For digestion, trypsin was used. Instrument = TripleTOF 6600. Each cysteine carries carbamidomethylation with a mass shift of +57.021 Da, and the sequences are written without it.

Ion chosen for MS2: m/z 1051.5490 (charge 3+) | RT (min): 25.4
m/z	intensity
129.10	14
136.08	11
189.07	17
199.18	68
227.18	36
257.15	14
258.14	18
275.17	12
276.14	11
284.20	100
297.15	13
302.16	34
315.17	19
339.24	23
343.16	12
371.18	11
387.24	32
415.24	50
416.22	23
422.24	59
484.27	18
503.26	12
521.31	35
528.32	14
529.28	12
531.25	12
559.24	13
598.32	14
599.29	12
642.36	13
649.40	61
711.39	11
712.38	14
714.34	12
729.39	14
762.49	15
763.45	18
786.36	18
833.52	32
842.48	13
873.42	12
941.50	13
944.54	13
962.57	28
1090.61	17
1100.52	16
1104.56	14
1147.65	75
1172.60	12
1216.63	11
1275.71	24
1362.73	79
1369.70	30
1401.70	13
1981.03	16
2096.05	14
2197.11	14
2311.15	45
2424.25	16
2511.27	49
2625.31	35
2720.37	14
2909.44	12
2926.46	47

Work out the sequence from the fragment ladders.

The precursor has m/z 1051.5490 and charge 3+, which gives a neutral mass of 3151.625 Da.

y ladder, read from the C-terminal end, beginning with water plus a proton (19.018):
y2 275.17: +256.15 = maybe K + Q; order not shown
y3 422.24: +147.07 = F
y4 521.31: +99.07 = V
y5 649.40: +128.09 = K
y6 762.49: +113.09 = L/I
y7 833.52: +71.03 = A
y8 962.57: +129.05 = E
y10 1147.65: +185.08 = maybe A + N, or G + Q; order not shown
y11 1275.71: +128.06 = Q
y12 1362.73: +87.02 = S
y? 1981.03: +618.30 = an open gap
y? 2096.05: +115.02 = D
y? 2197.11: +101.06 = T
y? 2311.15: +114.04 = N
y? 2424.25: +113.10 = L/I
y? 2511.27: +87.02 = S
y? 2625.31: +114.04 = N
y? 2926.46: +301.15 = an open gap
MH+ exceeds the last y ion by 226.17, corresponding to a mass that would fit L/I + L/I

Start at 1.007 (a proton) and follow the b series from the N-terminus:
b2 227.18: +226.17 = a mass that would fit L/I + L/I
b3 284.20: +57.02 = G
b4 415.24: +131.04 = M
b5 528.32: +113.08 = L/I
b6 642.36: +114.04 = N
b7 729.39: +87.03 = S
b8 842.48: +113.09 = L/I
b? 1172.60: +330.12 = an open gap

Result: <226.17>GMLNSLNTD<618.30>SQ<185.08>EALKVF<256.15>, incomplete where a mass is shown. L is written for L/I.

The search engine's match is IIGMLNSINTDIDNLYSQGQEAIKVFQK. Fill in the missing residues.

226.17 Da is II, whose residues add up to 226.168.
618.30 Da is IDNLY, whose residues add up to 618.301.
185.08 Da is GQ, whose residues add up to 185.080.
256.15 Da is QK, whose residues add up to 256.154.
Total: 3151.622 Da calculated, 3151.625 Da from the precursor.

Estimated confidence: near certain
Fragment matches:
mz,ion
275.17,y2+
422.24,y3+
521.31,y4+
649.40,y5+
762.49,y6+
833.52,y7+
962.57,y8+
1090.61,y9+
1147.65,y10+
1275.71,y11+
1362.73,y12+
1981.03,y17+
2096.05,y18+
2197.11,y19+
2311.15,y20+
2424.25,y21+
2511.27,y22+
2625.31,y23+
1369.70,y24++
2926.46,y26+
227.18,b2+
284.20,b3+
415.24,b4+
528.32,b5+
642.36,b6+
729.39,b7+
842.48,b8+
1172.60,b11+
129.10,y1-H2O+
258.14,y2-NH3+
2720.37,y24-H2O+
2909.44,y26-NH3+
711.39,b7-H2O+
712.38,b7-NH3+
199.18,a2+
387.24,a4+
189.07,internal-GM
297.15,internal-LNS-H2O
302.16,internal-IGM
315.17,internal-LNS
136.08,Y immonium